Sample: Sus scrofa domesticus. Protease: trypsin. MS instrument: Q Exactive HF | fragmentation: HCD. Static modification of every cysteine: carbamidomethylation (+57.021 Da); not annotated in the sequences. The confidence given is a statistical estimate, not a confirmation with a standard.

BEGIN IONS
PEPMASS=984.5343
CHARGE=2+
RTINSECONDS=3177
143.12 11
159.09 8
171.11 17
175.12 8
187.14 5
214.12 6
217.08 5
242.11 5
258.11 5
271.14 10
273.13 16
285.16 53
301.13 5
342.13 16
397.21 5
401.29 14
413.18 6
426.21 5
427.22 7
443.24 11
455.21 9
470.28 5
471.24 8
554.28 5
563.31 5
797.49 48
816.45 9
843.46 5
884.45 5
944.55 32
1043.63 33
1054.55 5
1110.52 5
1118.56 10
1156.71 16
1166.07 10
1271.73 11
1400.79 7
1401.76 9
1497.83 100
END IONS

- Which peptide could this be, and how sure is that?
  AVNWPEDIVFPALDILR [very strong, 99%]

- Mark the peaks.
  {"a2": 143.12, "imm W": 159.09, "b2": 171.11, "y1": 175.12, "int. VN": 214.12, "int. NW-CO": 273.13, "b3": 285.16, "int. NW": 301.13, "int. PED": 342.13, "int. PALD": 397.21, "y3": 401.29, "int. WPE": 413.18, "a4": 443.24, "int. PEDI": 455.21, "b4": 471.24, "int. PEDIV": 554.28, "y7": 797.49, "y8": 944.55, "y9": 1043.63, "y10": 1156.71, "y11": 1271.73, "y12": 1400.79, "y13": 1497.83}

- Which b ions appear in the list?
  b2, b3 and b4.

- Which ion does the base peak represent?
  The peak at m/z 1497.83 is the ion y13, which here means the last 13 residues (PEDIVFPALDILR), charge 1+.

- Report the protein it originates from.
  Phospholipase A-2-activating protein (PLAA, A0A0B8RTC9), residues 603 to 619.

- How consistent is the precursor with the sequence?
  The calculated m/z is 984.5331, so the error is +1.2 ppm.